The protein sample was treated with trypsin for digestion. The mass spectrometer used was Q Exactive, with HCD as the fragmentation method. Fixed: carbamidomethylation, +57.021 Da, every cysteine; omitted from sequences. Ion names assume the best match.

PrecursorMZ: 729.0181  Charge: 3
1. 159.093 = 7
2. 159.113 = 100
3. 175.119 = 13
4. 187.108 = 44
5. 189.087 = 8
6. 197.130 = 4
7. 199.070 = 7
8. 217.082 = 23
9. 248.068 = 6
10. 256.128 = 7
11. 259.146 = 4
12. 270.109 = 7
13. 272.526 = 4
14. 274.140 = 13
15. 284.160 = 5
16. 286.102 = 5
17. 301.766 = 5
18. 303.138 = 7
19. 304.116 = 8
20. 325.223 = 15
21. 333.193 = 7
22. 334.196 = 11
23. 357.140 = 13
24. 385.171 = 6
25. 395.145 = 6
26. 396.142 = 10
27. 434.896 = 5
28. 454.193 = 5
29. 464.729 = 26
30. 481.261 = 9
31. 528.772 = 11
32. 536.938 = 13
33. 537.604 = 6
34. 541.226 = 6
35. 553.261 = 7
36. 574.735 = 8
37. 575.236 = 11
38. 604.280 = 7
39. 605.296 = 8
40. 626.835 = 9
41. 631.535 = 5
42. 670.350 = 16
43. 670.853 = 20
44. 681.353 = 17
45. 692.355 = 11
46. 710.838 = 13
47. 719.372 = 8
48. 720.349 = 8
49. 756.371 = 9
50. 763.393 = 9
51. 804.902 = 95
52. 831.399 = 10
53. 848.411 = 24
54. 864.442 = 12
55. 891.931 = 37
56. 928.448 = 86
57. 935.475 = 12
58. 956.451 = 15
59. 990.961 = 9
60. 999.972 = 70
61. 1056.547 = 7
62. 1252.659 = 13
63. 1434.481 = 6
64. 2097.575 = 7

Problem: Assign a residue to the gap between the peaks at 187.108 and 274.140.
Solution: The residue matching the gap of 87.032 is serine (S), residue mass 87.032.

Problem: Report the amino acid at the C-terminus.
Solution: Arginine, written R.

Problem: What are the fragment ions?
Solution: 159.113 (a2+), 804.902 (y17++), 928.448 (y10+), 999.972 (y21++), 187.108 (b2+), 891.931 (y19++), 464.729 (y10++), 848.411 (y18++), 217.082 (int. SE), 670.853 (y14++ M+1), 670.350 (y14++), 956.451 (y20++), 325.223 (int. PVK), 274.140 (b3+), 175.119 (y1+), 357.140 (int. SPGD), 1252.659 (y13+), 528.772 (y11++), 831.399 (y9+), 990.961 (y21-H2O++), 756.371 (y16++), 626.835 (y13++), 304.116 (int. SES), 189.087 (int. SE-CO), 605.296 (y7+), 270.109 (int. PGD), 199.070 (int. SE-H2O), 256.128 (b3-H2O+), 1056.547 (y11+), 553.261 (int. PGDSPV), 385.171 (b4-H2O+), 454.193 (int. PGDSP), 286.102 (int. SES-H2O), 284.160 (int. SPV), 197.130 (int. PV)

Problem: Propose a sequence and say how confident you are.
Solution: SVSESSPGDSPVKPPEGSSGAAR
Confidence in the match: 99%
Lower-ranked matches: none found

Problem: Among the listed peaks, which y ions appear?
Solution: y1, y7, y9, y10, y11, y13, y14, y16, y17, y18, y19, y20 and y21.